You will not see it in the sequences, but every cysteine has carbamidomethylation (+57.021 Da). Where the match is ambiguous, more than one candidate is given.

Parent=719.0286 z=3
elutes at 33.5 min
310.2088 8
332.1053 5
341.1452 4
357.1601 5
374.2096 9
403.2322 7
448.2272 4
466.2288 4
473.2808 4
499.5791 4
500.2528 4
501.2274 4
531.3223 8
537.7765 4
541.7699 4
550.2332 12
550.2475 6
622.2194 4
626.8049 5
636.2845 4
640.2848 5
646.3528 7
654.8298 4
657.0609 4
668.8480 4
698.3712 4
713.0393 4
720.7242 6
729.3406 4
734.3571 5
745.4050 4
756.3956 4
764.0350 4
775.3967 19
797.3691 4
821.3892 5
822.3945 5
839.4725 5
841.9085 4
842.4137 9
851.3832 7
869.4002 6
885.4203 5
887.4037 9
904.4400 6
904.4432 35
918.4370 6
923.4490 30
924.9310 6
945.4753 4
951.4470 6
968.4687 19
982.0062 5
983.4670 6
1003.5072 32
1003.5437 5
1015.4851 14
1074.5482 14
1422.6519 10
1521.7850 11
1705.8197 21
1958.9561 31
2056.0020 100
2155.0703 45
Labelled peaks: 374.2096 -> int PIY, 403.2322 -> y3, 473.2808 -> b4, 531.3223 -> y4, 537.7765 -> y9^2, 646.3528 -> y5, 734.3571 -> b6, 775.3967 -> y6, 821.3892 -> b7, 841.9085 -> y14^2, 887.4037 -> y7-NH3, 904.4400 -> y7, 923.4490 -> y15^2, 1003.5072 -> y8, 1074.5482 -> y9, 1958.9561 -> y16, 2056.0020 -> y17, 2155.0703 -> precursor
Candidate: VPIYCTSFLAVEEDKQQK [very high, 99%]
Formula: C96H151N23O31S; Monoisotopic mass: 2154.0667 Da; Bonds covered: 13 of 17; Protein's organism: Mus musculus; Order not shown by the fragments: C5-T6, F8-L9, Q16-K18

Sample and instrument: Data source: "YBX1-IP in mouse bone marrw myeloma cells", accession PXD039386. Sample origin: Mus musculus. Proteins interacting with YBX1 were immunoprecipitated from total lysate of mouse bone marrow myeloma cells using a YBX1 antibody and identified by mass spectrometry. Conditions of this sample: material: bone marrow myeloma cells; treatment: immunoprecipitation with anti-YBX1 antibody; extract: YBX1 immunoprecipitate, in-gel trypsin digest. Cleaved with trypsin. The mass spectrometer used was Q Exactive HF, with CID as the fragmentation method.